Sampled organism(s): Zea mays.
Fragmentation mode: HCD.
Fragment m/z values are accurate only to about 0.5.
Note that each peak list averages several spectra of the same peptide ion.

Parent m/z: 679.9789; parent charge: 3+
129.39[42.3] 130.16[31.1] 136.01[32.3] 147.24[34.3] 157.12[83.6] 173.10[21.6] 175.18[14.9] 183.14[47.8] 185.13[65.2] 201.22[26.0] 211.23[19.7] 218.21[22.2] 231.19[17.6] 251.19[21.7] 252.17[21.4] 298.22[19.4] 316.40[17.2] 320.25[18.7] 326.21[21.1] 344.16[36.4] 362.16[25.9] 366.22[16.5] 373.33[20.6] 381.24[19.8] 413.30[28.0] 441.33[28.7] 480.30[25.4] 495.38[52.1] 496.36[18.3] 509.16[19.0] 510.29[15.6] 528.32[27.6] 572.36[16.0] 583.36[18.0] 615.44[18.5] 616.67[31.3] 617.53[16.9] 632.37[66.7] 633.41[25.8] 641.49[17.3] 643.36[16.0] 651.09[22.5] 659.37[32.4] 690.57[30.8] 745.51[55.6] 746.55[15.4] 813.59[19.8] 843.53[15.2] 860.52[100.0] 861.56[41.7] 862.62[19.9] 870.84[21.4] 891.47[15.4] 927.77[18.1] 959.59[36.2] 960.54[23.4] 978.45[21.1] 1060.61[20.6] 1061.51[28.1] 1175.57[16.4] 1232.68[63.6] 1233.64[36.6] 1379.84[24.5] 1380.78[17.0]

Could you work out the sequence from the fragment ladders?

Precursor m/z 679.9789 at 3+ works out to 2036.915 Da neutral mass.

y ladder, starting at 19.018 for water plus a proton, read from the C-terminus:
y1 147.24: +128.22 = K/Q
y2 218.21: +70.97 = A
y3 381.24: +163.03 = Y
y4 495.38: +114.14 = N
y5 632.37: +136.99 = H
y6 745.51: +113.14 = L/I
y7 860.52: +115.01 = D
y8 959.59: +99.07 = V
y9 1060.61: +101.02 = T
y10 1175.57: +114.96 = D
y11 1232.68: +57.11 = G
y12 1379.84: +147.16 = F
Whole peptide (MH+) minus the last y ion: 658.08 = residues left unassigned

b ions in order from the N-terminus, measured from a proton (1.007):
b2 185.13: +184.12 = a gap that fits A + L/I, or P + S (order open)
b3 298.22: +113.09 = L/I
b4 413.30: +115.08 = D
b5 528.32: +115.02 = D
b6 659.37: +131.05 = M
b(n) 978.45: +319.08 = a gap that fits R + Y (order open)

Partial sequence: [gap 184.12]LDDMFGDTVDLHNYA(K/Q). L is written for L/I.

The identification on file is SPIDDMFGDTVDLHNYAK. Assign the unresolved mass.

184.12 = SP (calculated 184.085)
Peptide mass: 2036.915 Da (calculated).

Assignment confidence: confident, 99%
Peaks accounted for: 860.52 is y(7), 157.12 is a(2), 632.37 is y(5), 185.13 is b(2), 1232.68 is y(11), 745.51 is y(6), 495.38 is y(4), 861.56 is y(7) isotope, 1233.64 is y(11) isotope, 959.59 is y(8), 147.24 is y(1), 659.37 is b(6), 136.01 is imm(Y), 616.67 is y(11)^2+, 690.57 is y(12)^2+, 1061.51 is b(10)-H2O, 413.30 is b(4), 528.32 is b(5), 201.22 is y(2)-NH3, 633.41 is y(5) isotope, 480.30 is y(8)^2+, 1379.84 is y(12), 960.54 is y(8) isotope, 651.09 is y(17)^3+, 218.21 is y(2), 870.84 is y(15)^2+, 978.45 is b(9), 1060.61 is y(9), 373.33 is y(6)^2+, 381.24 is y(3), 813.59 is y(14)^2+, 298.22 is b(3), 615.44 is y(5)-NH3, 496.36 is y(4) isotope, 927.77 is y(16)^2+, 1380.78 is y(12) isotope, 1175.57 is y(10), 746.55 is y(6) isotope, 843.53 is y(7)-NH3